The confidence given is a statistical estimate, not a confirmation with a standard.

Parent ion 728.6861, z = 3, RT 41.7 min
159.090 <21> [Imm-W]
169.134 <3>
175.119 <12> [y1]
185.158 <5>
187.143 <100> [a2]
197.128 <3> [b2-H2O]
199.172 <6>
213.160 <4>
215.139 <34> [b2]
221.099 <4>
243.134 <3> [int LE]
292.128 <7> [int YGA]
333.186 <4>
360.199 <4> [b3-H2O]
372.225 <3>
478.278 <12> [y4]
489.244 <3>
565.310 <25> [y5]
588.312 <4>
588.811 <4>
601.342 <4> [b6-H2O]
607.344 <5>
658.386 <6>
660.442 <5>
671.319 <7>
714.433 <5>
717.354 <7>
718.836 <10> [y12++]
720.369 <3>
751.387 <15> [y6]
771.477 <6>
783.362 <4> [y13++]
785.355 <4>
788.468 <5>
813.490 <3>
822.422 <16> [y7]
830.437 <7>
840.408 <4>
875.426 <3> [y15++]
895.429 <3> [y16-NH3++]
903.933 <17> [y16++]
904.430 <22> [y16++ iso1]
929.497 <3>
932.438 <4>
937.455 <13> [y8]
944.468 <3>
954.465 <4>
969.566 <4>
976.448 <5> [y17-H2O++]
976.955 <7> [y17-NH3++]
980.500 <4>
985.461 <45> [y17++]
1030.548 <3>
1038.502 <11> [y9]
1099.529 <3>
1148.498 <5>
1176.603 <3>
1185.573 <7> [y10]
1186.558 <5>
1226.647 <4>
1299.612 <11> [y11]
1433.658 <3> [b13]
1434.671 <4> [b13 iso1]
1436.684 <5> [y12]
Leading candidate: TLYGALEHNFTDAWSGFVR, probability 0.99
Modifications: none
Mass error: -3.3 ppm
Intensity explained: 74%
Bond coverage: 14 of 18
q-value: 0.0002
From protein: Vitamin B12 transporter BtuB (btuB, Q8X714)
Organism: Escherichia coli
Observed mass: 2183.036 Da

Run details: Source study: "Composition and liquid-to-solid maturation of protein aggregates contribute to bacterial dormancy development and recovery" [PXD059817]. Organism(s): Escherichia coli. Conditions of this sample: material: cells; extract: insoluble protein aggregates (detergent-washed pellet). The protein sample was treated with trypsin for digestion. MS/MS acquired on Q Exactive HF.